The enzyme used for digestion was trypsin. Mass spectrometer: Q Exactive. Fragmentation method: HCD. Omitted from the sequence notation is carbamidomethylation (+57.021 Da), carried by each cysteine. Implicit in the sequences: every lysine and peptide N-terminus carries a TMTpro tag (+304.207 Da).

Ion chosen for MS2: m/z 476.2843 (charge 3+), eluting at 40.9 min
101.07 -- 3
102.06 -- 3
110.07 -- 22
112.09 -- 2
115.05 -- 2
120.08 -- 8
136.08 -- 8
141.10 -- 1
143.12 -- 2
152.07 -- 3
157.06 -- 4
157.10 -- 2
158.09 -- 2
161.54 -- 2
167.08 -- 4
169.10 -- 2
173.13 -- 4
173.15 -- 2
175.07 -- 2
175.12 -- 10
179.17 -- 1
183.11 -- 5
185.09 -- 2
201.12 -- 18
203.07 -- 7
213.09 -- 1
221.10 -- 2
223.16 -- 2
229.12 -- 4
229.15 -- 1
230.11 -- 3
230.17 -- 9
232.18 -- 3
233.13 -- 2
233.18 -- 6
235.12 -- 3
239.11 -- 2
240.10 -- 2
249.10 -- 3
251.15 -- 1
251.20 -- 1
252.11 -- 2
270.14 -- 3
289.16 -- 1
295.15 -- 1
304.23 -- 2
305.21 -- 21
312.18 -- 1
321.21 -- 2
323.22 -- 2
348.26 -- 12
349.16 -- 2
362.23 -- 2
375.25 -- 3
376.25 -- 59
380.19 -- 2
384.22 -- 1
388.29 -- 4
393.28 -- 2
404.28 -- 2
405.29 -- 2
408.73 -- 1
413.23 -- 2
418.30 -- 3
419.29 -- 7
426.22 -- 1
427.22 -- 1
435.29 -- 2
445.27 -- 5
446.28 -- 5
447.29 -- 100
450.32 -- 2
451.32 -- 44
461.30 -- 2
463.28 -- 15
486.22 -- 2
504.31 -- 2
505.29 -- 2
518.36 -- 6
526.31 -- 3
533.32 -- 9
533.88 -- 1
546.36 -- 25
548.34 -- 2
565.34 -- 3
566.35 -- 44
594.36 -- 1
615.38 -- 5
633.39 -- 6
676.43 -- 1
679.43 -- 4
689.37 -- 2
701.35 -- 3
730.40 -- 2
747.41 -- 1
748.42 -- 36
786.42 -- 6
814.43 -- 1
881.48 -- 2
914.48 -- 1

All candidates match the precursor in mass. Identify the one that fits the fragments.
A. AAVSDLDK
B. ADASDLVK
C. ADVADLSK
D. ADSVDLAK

AAVSDLDK, choice A. Matched b and y ions per candidate: 9 for A, 3 for B, 3 for C and 3 for D.

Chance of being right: 0.99
Annotation: 451.32 -> y1+ | 566.35 -> y2+ | 679.43 -> y3+ | 881.48 -> y5+ | 376.25 -> b1+ | 447.29 -> b2+ | 546.36 -> b3+ | 633.39 -> b4+ | 748.42 -> b5+ | 548.34 -> y2-H2O+ | 615.38 -> b4-H2O+ | 730.40 -> b5-H2O+ | 348.26 -> a1+ | 419.29 -> a2+ | 518.36 -> a3+ | 175.07 -> SD-CO internal | 201.12 -> DL-CO internal | 203.07 -> SD internal | 229.12 -> DL internal | 305.21 -> tag ion